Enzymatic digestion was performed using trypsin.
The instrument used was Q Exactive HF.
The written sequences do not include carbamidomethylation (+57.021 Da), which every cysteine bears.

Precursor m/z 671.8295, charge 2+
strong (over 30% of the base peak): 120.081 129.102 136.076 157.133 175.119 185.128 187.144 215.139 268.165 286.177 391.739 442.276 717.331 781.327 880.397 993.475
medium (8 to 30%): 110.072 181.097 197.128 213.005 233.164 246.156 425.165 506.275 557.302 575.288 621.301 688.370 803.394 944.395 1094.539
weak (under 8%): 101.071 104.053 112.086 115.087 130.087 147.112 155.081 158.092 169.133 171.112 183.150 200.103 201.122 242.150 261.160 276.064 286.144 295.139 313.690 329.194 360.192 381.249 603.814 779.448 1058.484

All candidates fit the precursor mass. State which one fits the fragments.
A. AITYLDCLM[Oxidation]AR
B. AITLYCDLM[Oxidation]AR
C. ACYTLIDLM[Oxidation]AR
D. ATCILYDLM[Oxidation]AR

Select B (AITLYCDLM[Oxidation]AR).

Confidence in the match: 99%
Marked peaks: 104.053 -> immonium M, 112.086 -> immonium R-NH3, 136.076 -> immonium Y, 157.133 -> a2, 158.092 -> y1-NH3, 175.119 -> y1, 185.128 -> b2, 246.156 -> y2, 268.165 -> b3-H2O, 286.177 -> b3, 329.194 -> y3-CH4SO, 381.249 -> b4-H2O, 442.276 -> y4-CH4SO, 506.275 -> y4, 557.302 -> y5-CH4SO, 621.301 -> y5, 717.331 -> y6-CH4SO, 781.327 -> y6, 880.397 -> y7-CH4SO, 944.395 -> y7, 993.475 -> y8-CH4SO